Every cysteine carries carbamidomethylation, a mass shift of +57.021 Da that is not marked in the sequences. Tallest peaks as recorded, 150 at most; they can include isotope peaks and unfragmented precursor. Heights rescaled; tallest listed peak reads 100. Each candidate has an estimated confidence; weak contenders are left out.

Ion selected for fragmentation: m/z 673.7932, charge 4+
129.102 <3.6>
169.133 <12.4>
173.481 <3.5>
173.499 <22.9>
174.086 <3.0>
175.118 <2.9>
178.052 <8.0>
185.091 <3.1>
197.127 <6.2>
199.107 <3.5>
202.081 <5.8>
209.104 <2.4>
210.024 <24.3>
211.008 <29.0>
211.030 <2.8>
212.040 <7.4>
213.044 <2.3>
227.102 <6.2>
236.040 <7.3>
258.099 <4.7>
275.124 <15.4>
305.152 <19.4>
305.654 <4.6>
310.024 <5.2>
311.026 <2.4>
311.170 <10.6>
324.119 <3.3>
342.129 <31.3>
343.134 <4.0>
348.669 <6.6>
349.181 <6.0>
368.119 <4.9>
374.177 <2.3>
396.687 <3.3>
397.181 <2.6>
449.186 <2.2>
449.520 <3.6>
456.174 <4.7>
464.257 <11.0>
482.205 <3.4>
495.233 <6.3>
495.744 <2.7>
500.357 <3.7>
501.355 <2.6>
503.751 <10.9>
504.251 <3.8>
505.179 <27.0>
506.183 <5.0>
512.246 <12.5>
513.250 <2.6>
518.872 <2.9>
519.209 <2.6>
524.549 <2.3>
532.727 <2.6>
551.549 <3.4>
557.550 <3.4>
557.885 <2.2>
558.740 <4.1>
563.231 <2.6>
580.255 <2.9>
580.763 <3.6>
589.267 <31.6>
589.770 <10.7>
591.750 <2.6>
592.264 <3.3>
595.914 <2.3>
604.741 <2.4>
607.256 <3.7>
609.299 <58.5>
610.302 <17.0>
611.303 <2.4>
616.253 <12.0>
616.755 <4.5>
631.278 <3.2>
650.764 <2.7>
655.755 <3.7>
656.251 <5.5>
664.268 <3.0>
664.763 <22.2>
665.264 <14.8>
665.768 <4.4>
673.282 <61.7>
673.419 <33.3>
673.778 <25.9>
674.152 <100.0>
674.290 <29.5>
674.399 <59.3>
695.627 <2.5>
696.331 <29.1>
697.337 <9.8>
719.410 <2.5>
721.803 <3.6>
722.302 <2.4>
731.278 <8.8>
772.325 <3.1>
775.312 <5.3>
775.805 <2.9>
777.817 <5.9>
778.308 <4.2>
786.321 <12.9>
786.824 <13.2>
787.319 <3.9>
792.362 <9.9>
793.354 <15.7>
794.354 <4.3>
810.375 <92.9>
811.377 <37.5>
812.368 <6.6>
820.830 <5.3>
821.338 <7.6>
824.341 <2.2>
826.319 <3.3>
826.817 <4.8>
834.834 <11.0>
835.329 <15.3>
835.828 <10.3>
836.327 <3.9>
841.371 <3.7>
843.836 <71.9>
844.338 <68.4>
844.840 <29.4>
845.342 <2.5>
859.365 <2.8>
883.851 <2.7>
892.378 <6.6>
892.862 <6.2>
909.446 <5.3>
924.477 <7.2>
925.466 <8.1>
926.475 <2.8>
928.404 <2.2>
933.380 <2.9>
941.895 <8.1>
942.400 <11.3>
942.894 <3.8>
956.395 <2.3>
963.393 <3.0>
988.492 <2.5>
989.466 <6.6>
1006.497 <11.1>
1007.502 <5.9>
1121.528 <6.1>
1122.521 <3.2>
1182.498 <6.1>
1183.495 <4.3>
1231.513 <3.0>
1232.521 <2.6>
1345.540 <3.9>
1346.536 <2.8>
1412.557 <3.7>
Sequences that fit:
1. HHDDPEKEQDNPEDPVNSPYSSR (secure)
PTMs: none
Precursor error: +0.1 ppm
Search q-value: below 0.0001
Neutral mass: 2691.144 Da
Order taken from the database: P5-E6, E8-Q9
Marked peaks:
169.133	internal-PV-CO
174.086	internal-NS-CO
175.118	y1
185.091	internal-SP
197.127	internal-PV
199.107	internal-PE-CO
202.081	internal-NS
227.102	internal-PE
275.124	b2
305.152	y5^2
305.654	y5^2 isotope
311.170	internal-PVN
324.119	internal-DPE-H2O
342.129	internal-DPE
343.134	internal-DPE isotope
348.669	y6^2
349.181	y3
368.119	internal-HDD
396.687	y7-H2O^2
397.181	y7-NH3^2
449.186	b11^3
456.174	internal-DNPE
495.233	y9-NH3^2
503.751	y9^2
504.251	y9^2 isotope
505.179	b4
506.183	b4 isotope
512.246	y4
513.250	y4 isotope
524.549	b13^3
558.740	b9^2
609.299	y5
610.302	y5 isotope
611.303	y5 2nd isotope
616.253	b10^2
616.755	b10^2 isotope
664.268	b11-H2O^2
664.763	b11-NH3^2
665.264	b11-NH3^2 isotope
665.768	b11-NH3^2 2nd isotope
696.331	y6
697.337	y6 isotope
721.803	b12^2
722.302	b12^2 isotope
731.278	b6
777.817	b13-NH3^2
786.321	b13^2
786.824	b13^2 isotope
787.319	b13^2 2nd isotope
792.362	y7-H2O
793.354	y7-NH3
794.354	y7-NH3 isotope
810.375	y7
811.377	y7 isotope
834.834	b14-H2O^2
835.329	b14-NH3^2
835.828	b14-NH3^2 isotope
836.327	b14-NH3^2 2nd isotope
843.836	b14^2
844.338	b14^2 isotope
844.840	b14^2 2nd isotope
845.342	b14^2 3rd isotope
859.365	b7
883.851	b15-NH3^2
909.446	y8
933.380	b16-NH3^2
941.895	b16^2
942.400	b16^2 isotope
942.894	b16^2 2nd isotope
988.492	y9-H2O
989.466	y9-NH3
1006.497	y9
1007.502	y9 isotope
1121.528	y10
1345.540	b11
1346.536	b11 isotope

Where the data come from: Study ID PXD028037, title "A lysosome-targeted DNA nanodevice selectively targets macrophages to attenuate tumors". The specimen is from Mus musculus. The peptides come from proteins digested with trypsin. Fragment spectra were generated by HCD and measured on Orbitrap Fusion Lumos.